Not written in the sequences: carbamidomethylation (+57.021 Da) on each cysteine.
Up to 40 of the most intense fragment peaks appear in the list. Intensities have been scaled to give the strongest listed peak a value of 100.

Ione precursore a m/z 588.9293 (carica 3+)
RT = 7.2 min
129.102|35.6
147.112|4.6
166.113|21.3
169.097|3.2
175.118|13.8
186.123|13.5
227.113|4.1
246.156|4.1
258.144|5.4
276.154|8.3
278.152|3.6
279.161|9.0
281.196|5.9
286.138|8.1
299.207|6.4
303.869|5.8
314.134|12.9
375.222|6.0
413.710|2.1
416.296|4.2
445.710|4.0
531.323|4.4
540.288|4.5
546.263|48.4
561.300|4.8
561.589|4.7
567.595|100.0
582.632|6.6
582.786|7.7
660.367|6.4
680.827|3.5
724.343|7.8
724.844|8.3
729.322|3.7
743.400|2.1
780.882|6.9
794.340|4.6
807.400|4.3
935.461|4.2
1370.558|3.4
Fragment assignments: y1 +R at 175.12, y2²⁺ +R at 166.11, y4²⁺ +PE at 279.16, y7²⁺ +GM[+15.9949]E at 445.71, y4-NH3 at 540.29, y7-CH4SO²⁺ at 413.71, b2-NH3 at 227.11, b14-CH4SO at 1370.56, parent-CH4SO³⁺ at 567.60
Possible sequences:
- SRM[+15.9949]GPSGGEGM[+15.9949]EPERR (90%)
Elemental formula: C67H113N25O27S2 | Calculated mass: 1763.7679 Da | Mass error: -1.0 ppm | Backbone bonds with an ion: 4 of 15 | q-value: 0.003 | Precursor neutral mass: 1763.766 Da | Order taken from the database: S1-E9, G10-E12, P13-E14

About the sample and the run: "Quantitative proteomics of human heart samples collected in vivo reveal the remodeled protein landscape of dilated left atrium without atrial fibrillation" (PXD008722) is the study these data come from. Derived from Homo sapiens. Conditions of this sample: material: right atrium biopsy; clinical group: mitral valve regurgitation; fraction: 12. Proteins were digested with trypsin. The mass spectrometer used was Q Exactive, with HCD as the fragmentation method.